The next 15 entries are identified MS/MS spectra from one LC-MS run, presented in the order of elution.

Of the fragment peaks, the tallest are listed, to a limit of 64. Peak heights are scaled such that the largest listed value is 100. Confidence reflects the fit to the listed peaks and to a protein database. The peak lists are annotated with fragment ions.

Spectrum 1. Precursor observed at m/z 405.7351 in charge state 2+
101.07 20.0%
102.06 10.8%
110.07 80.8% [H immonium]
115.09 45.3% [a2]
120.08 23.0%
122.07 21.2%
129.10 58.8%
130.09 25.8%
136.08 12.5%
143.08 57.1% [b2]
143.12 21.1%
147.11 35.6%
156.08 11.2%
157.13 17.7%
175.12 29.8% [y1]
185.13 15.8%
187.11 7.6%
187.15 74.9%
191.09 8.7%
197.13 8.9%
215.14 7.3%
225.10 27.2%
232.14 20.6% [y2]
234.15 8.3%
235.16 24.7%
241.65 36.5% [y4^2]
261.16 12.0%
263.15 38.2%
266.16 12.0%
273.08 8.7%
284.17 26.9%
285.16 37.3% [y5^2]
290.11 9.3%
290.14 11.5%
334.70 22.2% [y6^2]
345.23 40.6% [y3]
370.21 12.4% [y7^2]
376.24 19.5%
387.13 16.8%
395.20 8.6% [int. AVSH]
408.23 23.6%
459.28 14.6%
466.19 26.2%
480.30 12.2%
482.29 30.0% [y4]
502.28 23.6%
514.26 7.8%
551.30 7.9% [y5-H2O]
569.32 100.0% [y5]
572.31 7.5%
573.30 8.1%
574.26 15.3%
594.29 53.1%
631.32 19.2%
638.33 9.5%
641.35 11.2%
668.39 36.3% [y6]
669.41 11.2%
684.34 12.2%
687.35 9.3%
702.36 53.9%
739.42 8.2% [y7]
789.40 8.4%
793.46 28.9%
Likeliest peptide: AAVSHLGR - 99%
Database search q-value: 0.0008; Protein: Uncharacterized protein (CAALFM_C104460CA, Q59RC4); Protein's organism: Candida albicans

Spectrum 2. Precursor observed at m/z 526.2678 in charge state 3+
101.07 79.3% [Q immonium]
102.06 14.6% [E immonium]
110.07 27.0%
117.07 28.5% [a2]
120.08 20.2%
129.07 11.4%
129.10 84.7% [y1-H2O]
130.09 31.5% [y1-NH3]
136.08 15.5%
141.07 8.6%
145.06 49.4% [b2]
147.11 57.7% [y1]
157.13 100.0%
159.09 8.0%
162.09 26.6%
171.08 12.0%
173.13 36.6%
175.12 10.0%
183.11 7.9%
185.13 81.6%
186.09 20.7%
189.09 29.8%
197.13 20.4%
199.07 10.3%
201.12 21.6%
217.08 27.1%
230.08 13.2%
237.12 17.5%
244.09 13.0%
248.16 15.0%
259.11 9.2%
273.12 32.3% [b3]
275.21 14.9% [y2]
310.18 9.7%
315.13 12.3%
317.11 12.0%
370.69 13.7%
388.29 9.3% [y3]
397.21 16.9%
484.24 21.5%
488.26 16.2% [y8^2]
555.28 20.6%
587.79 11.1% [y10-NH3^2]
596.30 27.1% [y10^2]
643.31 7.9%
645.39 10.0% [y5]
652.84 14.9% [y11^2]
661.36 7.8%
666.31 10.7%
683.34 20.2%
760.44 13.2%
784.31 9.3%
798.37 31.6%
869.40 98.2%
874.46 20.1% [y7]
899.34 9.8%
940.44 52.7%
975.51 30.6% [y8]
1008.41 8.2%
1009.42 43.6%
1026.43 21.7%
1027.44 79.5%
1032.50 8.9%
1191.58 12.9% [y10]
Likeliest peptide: SGQLSETNDQELKK - 99%
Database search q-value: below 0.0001; Protein: Protein phosphatase 2A structural subunit (TPD3, Q5ADN1); Protein's organism: Candida albicans
Probable second peptide in the scan: LAADQASSYK, 2+, precursor 527.27. Ions: b2 at 185.13, y2 at 310.18, y3 at 397.21, y4 at 484.24, y5 at 555.28, y6 at 683.34, y7 at 798.37, y8 at 869.40, y9 at 940.44

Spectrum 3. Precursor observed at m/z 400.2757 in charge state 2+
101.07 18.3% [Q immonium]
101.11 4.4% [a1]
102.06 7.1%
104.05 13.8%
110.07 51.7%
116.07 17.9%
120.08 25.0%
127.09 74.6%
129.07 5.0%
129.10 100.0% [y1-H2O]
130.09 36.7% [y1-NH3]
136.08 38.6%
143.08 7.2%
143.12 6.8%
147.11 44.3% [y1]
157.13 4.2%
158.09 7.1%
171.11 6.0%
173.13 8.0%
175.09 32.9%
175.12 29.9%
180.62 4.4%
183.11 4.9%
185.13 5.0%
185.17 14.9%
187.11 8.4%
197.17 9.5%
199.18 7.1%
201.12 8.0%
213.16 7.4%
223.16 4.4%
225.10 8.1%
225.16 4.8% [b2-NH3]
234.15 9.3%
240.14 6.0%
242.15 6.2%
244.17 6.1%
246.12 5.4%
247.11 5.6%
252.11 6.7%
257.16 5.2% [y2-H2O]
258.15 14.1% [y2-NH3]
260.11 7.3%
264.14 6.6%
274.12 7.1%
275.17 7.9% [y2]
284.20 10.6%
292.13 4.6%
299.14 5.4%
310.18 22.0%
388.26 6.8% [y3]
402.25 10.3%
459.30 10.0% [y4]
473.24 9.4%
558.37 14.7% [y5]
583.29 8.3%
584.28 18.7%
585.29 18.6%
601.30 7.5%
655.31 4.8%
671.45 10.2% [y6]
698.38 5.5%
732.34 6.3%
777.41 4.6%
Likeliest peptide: KLVALQK - 99%
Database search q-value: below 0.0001; Protein: Superoxide dismutase (SOD2, Q5A8Z4); Protein's organism: Candida albicans

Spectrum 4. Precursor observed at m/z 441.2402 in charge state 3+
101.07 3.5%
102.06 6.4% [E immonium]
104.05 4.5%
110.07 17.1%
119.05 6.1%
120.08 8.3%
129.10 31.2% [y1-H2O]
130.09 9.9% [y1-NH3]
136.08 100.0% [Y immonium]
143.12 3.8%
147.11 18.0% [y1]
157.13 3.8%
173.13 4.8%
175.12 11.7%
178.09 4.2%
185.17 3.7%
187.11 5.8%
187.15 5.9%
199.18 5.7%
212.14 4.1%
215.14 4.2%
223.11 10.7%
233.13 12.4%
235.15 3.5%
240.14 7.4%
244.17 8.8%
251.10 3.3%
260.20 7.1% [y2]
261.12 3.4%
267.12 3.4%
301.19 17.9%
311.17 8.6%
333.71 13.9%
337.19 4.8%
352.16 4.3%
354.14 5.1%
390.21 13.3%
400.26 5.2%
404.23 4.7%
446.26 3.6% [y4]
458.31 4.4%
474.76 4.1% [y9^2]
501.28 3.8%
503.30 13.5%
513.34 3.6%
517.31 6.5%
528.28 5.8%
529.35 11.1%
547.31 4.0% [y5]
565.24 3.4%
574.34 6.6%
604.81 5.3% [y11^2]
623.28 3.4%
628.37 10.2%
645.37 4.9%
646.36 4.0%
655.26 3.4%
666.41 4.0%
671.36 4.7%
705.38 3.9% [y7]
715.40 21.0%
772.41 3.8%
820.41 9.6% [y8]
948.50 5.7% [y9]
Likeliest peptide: IPYKDASTGELK - 99%
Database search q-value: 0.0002; Protein: Uncharacterized protein (CAALFM_C202310WA, A0A1D8PGJ9); Protein's organism: Candida albicans
Probable second peptide in the scan: YSDLVGPK, 2+, precursor 439.74. Ions: y2 at 244.17, b2 at 251.10, y3 at 301.19, y4 at 400.26, y5 at 513.34, y6 at 628.37, y7 at 715.40

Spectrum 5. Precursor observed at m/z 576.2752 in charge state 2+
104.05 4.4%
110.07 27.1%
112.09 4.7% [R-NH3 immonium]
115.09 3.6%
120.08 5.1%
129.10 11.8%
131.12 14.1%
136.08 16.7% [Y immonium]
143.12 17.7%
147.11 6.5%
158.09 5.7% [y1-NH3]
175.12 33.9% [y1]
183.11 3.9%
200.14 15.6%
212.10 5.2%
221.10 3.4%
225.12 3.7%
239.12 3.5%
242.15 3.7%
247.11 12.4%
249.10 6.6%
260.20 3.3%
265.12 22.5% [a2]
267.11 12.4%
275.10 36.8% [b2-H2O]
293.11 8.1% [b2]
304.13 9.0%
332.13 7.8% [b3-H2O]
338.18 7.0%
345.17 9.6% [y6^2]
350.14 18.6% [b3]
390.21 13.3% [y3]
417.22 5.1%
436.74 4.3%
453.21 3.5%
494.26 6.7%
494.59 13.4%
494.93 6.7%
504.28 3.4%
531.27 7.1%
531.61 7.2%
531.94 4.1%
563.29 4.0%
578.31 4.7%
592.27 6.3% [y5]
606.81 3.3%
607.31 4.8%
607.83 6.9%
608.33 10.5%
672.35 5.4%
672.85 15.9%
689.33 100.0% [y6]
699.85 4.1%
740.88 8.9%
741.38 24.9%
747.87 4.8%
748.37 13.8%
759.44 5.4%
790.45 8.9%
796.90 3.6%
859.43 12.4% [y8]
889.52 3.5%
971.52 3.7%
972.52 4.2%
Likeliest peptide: EYGIPSDQSR - 99%
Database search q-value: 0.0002; Protein: Sphingolipid C9-methyltransferase (MTS1, Q5APD4); Protein's organism: Candida albicans

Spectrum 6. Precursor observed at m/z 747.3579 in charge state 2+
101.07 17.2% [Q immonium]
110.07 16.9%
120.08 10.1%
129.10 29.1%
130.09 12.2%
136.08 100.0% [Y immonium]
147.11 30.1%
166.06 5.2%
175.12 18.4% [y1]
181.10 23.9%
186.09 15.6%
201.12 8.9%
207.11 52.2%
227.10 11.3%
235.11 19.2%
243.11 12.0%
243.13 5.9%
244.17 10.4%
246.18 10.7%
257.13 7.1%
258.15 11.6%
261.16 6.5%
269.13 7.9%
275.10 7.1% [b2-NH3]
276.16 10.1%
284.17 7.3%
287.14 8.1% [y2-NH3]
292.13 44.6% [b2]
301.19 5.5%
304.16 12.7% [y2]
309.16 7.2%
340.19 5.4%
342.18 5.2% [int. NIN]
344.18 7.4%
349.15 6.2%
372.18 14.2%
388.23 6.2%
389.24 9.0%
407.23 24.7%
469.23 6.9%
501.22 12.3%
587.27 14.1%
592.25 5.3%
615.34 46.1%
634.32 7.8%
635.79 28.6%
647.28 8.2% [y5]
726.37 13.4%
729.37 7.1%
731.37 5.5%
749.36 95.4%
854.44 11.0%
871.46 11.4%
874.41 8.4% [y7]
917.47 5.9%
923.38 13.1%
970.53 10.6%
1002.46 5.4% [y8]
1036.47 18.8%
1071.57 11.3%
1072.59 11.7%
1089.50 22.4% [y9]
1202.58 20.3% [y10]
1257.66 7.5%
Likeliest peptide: YQISQNINNDER - 99%
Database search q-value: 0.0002; Protein: Fre7p (FRE7, A0A1D8PTG2); Protein's organism: Candida albicans
Probable second peptide in the scan: AYGQTVQQPEIEK, 2+, precursor 745.88. Ions: y1 at 147.11, b2 at 235.11, y2 at 276.16, y3 at 389.24, y5 at 615.34, y7 at 871.46, y8 at 970.53, y9 at 1071.57

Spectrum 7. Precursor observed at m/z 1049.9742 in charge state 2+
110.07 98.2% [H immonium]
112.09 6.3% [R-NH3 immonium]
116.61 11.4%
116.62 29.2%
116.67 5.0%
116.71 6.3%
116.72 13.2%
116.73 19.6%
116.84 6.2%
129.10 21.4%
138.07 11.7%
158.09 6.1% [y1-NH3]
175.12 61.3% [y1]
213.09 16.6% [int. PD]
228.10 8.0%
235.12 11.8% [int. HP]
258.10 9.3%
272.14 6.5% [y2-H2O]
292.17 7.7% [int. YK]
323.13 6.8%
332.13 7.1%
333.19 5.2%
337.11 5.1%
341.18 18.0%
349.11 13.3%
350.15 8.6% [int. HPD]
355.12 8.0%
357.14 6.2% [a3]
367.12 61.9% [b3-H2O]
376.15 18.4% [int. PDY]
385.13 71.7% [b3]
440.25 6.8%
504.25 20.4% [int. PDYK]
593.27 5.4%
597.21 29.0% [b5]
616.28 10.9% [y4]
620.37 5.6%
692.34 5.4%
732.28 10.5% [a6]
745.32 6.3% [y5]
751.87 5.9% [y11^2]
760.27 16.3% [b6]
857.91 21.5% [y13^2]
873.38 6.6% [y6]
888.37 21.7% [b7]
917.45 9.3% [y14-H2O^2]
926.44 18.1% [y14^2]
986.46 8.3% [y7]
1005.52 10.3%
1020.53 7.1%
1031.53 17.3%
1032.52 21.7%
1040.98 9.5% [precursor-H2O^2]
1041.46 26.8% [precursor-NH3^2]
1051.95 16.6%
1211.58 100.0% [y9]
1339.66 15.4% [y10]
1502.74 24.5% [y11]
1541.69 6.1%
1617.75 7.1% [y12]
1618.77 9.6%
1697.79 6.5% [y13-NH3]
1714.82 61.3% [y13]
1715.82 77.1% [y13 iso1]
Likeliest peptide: C(cam)SHPDYKPQLQEYYDR - 99%
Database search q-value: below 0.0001; Protein: Acetyl-CoA hydrolase (ACH1, P83773); Protein's organism: Candida albicans

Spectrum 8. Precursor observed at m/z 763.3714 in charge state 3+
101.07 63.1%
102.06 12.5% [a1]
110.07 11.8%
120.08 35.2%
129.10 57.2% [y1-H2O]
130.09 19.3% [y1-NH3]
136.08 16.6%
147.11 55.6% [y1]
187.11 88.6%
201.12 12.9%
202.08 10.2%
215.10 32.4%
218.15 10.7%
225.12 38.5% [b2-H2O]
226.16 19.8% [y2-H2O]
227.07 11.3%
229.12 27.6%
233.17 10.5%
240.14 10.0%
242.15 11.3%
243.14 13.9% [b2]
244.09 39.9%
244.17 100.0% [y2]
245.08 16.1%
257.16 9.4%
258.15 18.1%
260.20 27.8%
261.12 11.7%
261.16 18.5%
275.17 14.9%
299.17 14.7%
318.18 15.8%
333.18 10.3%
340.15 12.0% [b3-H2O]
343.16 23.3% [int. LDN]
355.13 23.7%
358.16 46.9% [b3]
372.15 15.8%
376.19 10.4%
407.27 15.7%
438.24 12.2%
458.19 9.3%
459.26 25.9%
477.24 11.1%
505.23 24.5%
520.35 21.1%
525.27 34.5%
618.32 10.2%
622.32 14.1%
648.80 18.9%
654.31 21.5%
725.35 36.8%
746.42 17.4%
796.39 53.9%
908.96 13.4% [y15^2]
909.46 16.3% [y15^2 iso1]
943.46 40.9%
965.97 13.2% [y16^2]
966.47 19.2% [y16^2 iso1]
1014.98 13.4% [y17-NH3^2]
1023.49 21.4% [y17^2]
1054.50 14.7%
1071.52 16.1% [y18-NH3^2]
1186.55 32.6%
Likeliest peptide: (ac)-SLDNSTENRDLEEKEEIPK - 90%
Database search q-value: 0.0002; Protein: Hexose transporter (HGT6, Q5AD47); Protein's organism: Candida albicans

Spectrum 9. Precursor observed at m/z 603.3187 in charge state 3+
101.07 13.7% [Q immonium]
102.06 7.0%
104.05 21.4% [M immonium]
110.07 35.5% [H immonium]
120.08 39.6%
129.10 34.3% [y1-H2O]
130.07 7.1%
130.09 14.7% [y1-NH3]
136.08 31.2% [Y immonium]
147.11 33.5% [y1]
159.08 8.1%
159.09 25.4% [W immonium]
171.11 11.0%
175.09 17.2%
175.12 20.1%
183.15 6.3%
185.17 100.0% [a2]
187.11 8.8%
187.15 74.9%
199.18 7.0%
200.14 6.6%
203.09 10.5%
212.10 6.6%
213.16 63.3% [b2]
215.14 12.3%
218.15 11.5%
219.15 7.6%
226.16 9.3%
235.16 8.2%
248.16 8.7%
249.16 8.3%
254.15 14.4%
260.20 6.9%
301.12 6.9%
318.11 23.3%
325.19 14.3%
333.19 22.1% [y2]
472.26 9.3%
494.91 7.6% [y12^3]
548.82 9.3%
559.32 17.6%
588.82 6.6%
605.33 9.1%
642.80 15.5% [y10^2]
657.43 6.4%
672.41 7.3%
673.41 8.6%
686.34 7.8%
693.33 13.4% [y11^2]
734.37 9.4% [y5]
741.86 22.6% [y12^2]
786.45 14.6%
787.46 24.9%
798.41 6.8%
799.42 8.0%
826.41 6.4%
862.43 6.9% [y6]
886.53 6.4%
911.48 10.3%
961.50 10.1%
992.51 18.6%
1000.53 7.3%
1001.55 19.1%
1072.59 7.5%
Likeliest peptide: VILPTGPMHQYTHWK - 99%
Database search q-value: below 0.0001; Protein: Protein-arginine omega-N methyltransferase (HMT1, Q5A943); Protein's organism: Candida albicans
Probable second peptide in the scan: MADVNIALAER, 2+, precursor 601.82. Ions: y1 at 175.12, b2 at 203.09, b3 at 318.11, y5 at 559.32, y6 at 672.41, y7 at 786.45

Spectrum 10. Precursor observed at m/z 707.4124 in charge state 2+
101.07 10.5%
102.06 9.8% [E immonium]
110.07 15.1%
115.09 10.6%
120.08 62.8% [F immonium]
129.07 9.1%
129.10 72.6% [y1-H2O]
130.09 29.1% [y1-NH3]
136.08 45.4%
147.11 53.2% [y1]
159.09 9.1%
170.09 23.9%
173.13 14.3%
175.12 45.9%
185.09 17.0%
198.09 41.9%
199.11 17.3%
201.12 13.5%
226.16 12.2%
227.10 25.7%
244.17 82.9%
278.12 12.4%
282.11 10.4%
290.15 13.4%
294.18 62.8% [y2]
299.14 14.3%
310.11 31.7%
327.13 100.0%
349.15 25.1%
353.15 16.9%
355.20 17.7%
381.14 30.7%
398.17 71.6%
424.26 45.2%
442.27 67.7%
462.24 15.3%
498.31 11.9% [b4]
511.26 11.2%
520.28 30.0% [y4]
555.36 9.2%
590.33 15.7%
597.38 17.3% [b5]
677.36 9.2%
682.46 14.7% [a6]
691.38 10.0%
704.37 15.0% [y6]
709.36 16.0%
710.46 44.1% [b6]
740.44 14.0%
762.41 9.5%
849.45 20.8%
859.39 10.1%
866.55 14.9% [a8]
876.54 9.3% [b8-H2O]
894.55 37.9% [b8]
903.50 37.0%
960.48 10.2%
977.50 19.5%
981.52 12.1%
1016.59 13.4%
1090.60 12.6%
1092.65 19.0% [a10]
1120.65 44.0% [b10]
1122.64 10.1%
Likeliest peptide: RLVEVLPSPEFK - 99%
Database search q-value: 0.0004; Protein: Dolichyl-diphosphooligosaccharide--protein glycosyltransferase subunit delta (CAALFM_C103600WA, Q5AHZ2); Protein's organism: Candida albicans

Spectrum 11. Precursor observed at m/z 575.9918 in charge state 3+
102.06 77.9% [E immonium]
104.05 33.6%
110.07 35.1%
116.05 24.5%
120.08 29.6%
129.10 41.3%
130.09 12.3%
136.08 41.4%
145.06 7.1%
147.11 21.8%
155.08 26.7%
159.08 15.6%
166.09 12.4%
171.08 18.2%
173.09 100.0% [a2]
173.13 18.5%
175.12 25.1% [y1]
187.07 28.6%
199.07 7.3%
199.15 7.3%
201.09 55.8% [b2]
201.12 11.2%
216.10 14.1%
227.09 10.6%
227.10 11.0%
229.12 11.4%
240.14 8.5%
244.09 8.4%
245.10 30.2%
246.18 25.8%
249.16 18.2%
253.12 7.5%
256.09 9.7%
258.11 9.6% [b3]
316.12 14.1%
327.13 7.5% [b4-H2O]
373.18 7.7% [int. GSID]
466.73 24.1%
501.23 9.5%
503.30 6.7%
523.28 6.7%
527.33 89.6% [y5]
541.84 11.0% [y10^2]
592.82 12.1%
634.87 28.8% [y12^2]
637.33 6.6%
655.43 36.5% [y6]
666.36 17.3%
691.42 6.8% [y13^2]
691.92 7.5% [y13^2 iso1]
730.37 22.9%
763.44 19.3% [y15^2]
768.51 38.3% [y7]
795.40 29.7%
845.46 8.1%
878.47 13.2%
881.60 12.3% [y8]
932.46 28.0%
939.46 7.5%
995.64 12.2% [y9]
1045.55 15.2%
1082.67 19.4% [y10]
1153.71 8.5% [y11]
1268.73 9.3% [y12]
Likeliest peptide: AEGSIDASNLLKPALAR - 99%
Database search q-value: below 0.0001; Protein: Heat shock protein 78, mitochondrial (HSP78, Q96UX5); Protein's organism: Candida albicans

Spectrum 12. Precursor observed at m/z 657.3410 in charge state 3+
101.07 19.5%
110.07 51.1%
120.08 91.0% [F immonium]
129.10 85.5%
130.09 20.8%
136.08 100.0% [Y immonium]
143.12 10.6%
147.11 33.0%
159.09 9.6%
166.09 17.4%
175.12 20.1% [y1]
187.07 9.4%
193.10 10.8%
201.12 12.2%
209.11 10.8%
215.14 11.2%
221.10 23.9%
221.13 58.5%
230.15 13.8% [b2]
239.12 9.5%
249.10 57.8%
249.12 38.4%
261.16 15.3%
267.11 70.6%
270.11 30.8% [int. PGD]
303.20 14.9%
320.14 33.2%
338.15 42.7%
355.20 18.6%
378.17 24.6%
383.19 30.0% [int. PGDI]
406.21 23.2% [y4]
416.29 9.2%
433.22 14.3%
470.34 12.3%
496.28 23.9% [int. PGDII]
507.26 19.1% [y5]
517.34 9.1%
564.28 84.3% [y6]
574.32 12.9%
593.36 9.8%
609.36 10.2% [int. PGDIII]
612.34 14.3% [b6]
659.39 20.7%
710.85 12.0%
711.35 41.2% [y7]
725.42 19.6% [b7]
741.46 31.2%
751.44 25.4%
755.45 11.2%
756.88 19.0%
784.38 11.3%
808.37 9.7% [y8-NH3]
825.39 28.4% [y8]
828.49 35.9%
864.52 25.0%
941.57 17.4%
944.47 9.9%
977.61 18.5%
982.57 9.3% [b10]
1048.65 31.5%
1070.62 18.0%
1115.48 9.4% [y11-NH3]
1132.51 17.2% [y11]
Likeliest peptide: TKPGDIIISGYNFGTGSSR - 99%
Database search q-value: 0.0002; Protein: Homoaconitase, mitochondrial (LYS4, Q5A644); Protein's organism: Candida albicans
Probable second peptide in the scan: EHALLAYTLGVK, 2+, precursor 657.88. Ions: y1 at 147.11, b2 at 267.11, y3 at 303.20, b3 at 338.15, y4 at 416.29, y5 at 517.34, y7 at 751.44, y8 at 864.52, y9 at 977.61, y10 at 1048.65

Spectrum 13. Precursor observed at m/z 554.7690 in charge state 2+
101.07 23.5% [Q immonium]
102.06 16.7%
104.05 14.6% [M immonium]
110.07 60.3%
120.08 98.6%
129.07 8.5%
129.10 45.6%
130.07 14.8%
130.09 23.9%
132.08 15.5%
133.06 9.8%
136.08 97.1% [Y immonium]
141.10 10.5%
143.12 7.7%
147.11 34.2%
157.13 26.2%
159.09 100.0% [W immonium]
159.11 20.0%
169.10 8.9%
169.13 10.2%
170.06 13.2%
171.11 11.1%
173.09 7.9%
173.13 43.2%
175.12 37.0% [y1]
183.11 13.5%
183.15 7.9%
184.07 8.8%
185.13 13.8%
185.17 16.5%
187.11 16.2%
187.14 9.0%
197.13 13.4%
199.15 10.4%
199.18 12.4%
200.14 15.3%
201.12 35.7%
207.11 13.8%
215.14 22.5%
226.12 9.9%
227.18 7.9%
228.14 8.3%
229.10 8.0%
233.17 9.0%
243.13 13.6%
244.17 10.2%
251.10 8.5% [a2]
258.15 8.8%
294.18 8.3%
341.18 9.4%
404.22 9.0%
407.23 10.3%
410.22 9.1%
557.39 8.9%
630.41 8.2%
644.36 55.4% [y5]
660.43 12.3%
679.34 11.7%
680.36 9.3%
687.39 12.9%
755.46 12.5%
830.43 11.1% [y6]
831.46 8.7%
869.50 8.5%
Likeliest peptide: YDWPQMLR - 90%
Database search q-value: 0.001; Protein: Exocyst complex component Sec8 (SEC8, A0A1D8PPF9); Protein's organism: Candida albicans

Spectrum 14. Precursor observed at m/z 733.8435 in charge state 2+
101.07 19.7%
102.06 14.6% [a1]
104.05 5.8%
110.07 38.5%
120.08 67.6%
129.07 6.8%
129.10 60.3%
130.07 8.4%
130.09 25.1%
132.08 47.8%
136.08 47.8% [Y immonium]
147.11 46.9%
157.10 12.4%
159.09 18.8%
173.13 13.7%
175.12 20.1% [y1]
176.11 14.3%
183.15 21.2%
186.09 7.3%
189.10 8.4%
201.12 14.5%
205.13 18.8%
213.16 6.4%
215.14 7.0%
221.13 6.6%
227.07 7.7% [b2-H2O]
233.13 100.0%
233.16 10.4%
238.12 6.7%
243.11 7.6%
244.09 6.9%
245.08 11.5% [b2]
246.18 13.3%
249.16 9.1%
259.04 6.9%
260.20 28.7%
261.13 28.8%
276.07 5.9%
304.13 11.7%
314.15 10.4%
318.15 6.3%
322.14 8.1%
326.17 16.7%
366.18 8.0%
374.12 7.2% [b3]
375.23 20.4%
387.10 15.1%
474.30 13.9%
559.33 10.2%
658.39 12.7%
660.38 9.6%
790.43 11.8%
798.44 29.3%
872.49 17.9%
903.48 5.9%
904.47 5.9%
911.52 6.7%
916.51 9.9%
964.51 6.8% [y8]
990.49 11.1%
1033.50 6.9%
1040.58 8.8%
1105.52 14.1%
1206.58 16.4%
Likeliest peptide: (ac)-SDEEADVLYEVR - 90%
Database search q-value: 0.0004; Protein: Dodecenoyl-CoA isomerase (ECI1, Q5A318); Protein's organism: Candida albicans

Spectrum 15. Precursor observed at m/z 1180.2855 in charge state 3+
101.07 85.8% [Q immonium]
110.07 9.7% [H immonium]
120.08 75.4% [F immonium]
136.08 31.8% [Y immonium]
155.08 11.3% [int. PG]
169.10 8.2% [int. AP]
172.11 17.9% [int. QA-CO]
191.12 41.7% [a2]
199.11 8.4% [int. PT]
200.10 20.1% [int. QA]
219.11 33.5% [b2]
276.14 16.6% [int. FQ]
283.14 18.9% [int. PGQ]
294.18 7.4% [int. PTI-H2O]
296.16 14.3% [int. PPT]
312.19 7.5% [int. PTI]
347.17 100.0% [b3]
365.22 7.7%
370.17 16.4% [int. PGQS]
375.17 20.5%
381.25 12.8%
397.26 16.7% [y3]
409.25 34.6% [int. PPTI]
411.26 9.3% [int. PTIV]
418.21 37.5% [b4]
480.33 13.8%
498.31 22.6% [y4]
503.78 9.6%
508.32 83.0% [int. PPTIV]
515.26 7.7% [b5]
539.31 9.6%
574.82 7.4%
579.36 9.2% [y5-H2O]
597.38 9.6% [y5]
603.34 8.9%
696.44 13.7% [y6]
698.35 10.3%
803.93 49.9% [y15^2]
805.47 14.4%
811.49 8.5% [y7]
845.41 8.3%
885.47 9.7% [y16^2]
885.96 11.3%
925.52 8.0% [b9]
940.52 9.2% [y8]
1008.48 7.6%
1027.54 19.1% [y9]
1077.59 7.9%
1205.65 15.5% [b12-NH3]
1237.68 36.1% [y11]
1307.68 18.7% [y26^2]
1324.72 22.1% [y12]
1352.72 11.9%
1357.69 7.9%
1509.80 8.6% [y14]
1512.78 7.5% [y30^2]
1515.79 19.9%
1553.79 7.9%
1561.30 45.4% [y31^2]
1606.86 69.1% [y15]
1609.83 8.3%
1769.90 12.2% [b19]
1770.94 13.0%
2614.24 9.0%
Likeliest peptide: AFQAPPTIVPTVSGGAAGFYPGQSPISEDVVTHLK - 90%
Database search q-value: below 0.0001; Protein: 2-oxoglutarate dehydrogenase, mitochondrial (KGD1, A0A1D8PJ26); Protein's organism: Candida albicans

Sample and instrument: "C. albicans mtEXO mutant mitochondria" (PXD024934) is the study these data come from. The sample derives from Candida albicans. The sample: material: isolated mitochondria; extract: FASP trypsin digest. Peptides were generated by digestion with trypsin. Measured on LTQ Orbitrap Elite (HCD).